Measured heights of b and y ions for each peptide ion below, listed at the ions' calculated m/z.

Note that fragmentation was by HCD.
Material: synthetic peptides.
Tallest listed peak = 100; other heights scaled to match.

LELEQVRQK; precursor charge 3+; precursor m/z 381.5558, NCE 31
```
[147.1128,10%] [y1]
[216.1399,16%] [y3^2+]
[243.1339,57%] [b2]
[265.6741,2%] [y4^2+]
[275.1714,4%] [y2]
[329.7034,12%] [y5^2+]
[394.2247,30%] [y6^2+]
[431.2725,40%] [y3]
[450.7667,43%] [y7^2+]
[515.2880,15%] [y8^2+]
[530.3409,50%] [y4]
[658.3995,100%] [y5]
[787.4421,98%] [y6]
[900.5261,3%] [y7]
```

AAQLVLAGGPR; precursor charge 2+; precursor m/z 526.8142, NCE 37
```
[143.0815,22%] [b2]
[175.1190,3%] [y1]
[271.1401,58%] [b3]
[272.1717,3%] [y2]
[329.1932,7%] [y3]
[384.2242,17%] [b4]
[386.2146,34%] [y4]
[457.2518,51%] [y5]
[483.2926,4%] [b5]
[570.3358,100%] [y6]
[669.4042,88%] [y7]
[782.4883,57%] [y8]
[910.5469,8%] [y9]
```

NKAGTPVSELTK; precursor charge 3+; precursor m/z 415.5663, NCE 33
```
[147.1128,38%] [y1]
[243.1452,10%] [b2]
[248.1605,54%] [y2]
[285.1557,15%] [b6^2+]
[314.1823,5%] [b3]
[361.2445,27%] [y3]
[371.2037,6%] [b4]
[387.2238,16%] [y7^2+]
[472.2514,64%] [b5]
[490.2871,10%] [y4]
[569.3042,3%] [b6]
[577.3192,100%] [y5]
[668.3726,2%] [b7]
[676.3876,26%] [y6]
[755.4046,1%] [b8]
[773.4404,8%] [y7]
```

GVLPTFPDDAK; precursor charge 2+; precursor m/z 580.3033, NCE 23
```
[157.0972,8%] [b2]
[218.1499,3%] [y2]
[270.1812,20%] [b3]
[367.2340,1%] [b4]
[445.7163,100%] [y8^2+]
[502.2584,41%] [y9^2+]
[545.2566,6%] [y5]
[615.3501,1%] [b6]
[692.3250,4%] [y6]
[793.3727,4%] [y7]
[890.4254,70%] [y8]
[1003.5095,3%] [y9]
```

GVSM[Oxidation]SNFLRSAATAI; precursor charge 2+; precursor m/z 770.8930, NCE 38
```
[132.1019,85%] [y1]
[157.0972,68%] [b2]
[203.1390,100%] [y2]
[244.1292,57%] [b3]
[304.1867,9%] [y3]
[391.1646,9%] [b4]
[504.7502,8%] [b9^2+]
[548.2662,9%] [b10^2+]
[689.3940,56%] [y7]
[739.3079,6%] [b7]
[802.4781,49%] [y8]
[852.3920,22%] [b8]
[949.5466,45%] [y9]
[1008.4931,14%] [b9]
[1063.5895,49%] [y10]
[1095.5251,6%] [b10]
[1150.6215,95%] [y11]
[1166.5623,16%] [b11]
[1237.5994,16%] [b12]
[1338.6471,9%] [b13]
```

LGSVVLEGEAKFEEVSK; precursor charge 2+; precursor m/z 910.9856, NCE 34
```
[147.1128,40%] [y1]
[171.1128,42%] [b2]
[234.1448,83%] [y2]
[258.1448,100%] [b3]
[333.2133,15%] [y3]
[357.2133,65%] [b4]
[456.2816,28%] [b5]
[462.2558,34%] [y4]
[591.2985,28%] [y5]
[732.8827,15%] [y13^2+]
[738.3668,56%] [y6]
[782.4169,13%] [y14^2+]
[854.4436,15%] [y16^2+]
[866.4618,38%] [y7]
[937.4989,38%] [y8]
[955.5095,16%] [b10]
[1123.5630,96%] [y10]
[1252.6056,84%] [y11]
[1365.6897,77%] [y12]
[1464.7581,42%] [y13]
```

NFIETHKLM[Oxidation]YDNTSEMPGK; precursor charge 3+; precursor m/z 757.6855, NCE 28
```
[147.1128,10%] [y1]
[204.1343,7%] [y2]
[262.1186,66%] [b2]
[301.1870,100%] [y3]
[375.2027,31%] [b3]
[432.2275,17%] [y4]
[504.2453,7%] [b4]
[648.3021,10%] [y6]
[704.8319,10%] [b11^2+]
[749.3498,21%] [y7]
[765.3524,10%] [y13^2+]
[833.8818,17%] [y14^2+]
[863.3928,17%] [y8]
[870.4468,3%] [b7]
[884.4056,28%] [y15^2+]
[920.4146,14%] [b15^2+]
[948.9269,62%] [y16^2+]
[983.5309,7%] [b8]
[985.9348,10%] [b16^2+]
[1005.4690,76%] [y17^2+]
[1141.4830,7%] [y10]
```

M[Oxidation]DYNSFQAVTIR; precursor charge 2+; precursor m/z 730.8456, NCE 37
```
[175.1190,56%] [y1]
[263.0696,100%] [b2]
[288.2030,14%] [y2]
[389.2507,63%] [y3]
[426.1329,49%] [b3]
[488.3191,29%] [y4]
[540.1759,6%] [b4]
[559.3562,59%] [y5]
[627.2079,4%] [b5]
[687.4148,62%] [y6]
[834.4832,63%] [y7]
[921.5153,84%] [y8]
[1035.5582,93%] [y9]
[1198.6215,31%] [y10]
[1313.6484,12%] [y11]
```

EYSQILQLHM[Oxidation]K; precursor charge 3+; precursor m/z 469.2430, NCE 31
```
[147.1128,22%] [y1]
[272.6492,8%] [y4^2+]
[293.1132,20%] [b2]
[294.1482,84%] [y2]
[336.6785,20%] [y5^2+]
[393.2206,98%] [y6^2+]
[431.2071,90%] [y3]
[449.7626,82%] [y7^2+]
[508.2038,6%] [b4]
[513.7919,12%] [y8^2+]
[544.2912,92%] [y4]
[557.3079,64%] [y9^2+]
[638.8395,4%] [y10^2+]
[672.3497,84%] [y5]
[785.4338,100%] [y6]
[898.5179,48%] [y7]
```

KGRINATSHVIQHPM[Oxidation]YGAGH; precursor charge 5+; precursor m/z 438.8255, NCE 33
```
[156.0768,100%] [y1]
[213.0982,33%] [y2]
[284.1353,10%] [y3]
[322.5140,4%] [b9^3+]
[341.1568,24%] [y4]
[355.5368,2%] [b10^3+]
[371.2219,3%] [b7^2+]
[374.6578,87%] [y7^2+]
[393.2315,3%] [b11^3+]
[414.7379,6%] [b8^2+]
[435.9177,3%] [b12^3+]
[443.1872,11%] [y8^2+]
[454.8839,4%] [y12^3+]
[481.6040,6%] [b13^3+]
[483.2674,44%] [b9^2+]
[483.8946,2%] [y13^3+]
[504.2201,43%] [y5]
[507.2165,5%] [y9^2+]
[517.5771,1%] [y14^3+]
[532.8016,31%] [b10^2+]
[541.2562,3%] [y15^3+]
[562.9667,2%] [b15^3+]
[563.7585,16%] [y10^2+]
[589.3436,20%] [b11^2+]
[613.2928,6%] [y11^2+]
[617.3212,3%] [b16^3+]
[636.3283,4%] [b17^3+]
[640.3889,2%] [b6]
[651.2555,13%] [y6]
[653.3729,13%] [b12^2+]
[681.8222,1%] [y12^2+]
[721.9024,2%] [b13^2+]
[748.3083,15%] [y7]
[828.4686,3%] [b8]
[885.3672,3%] [y8]
[965.5275,1%] [b9]
```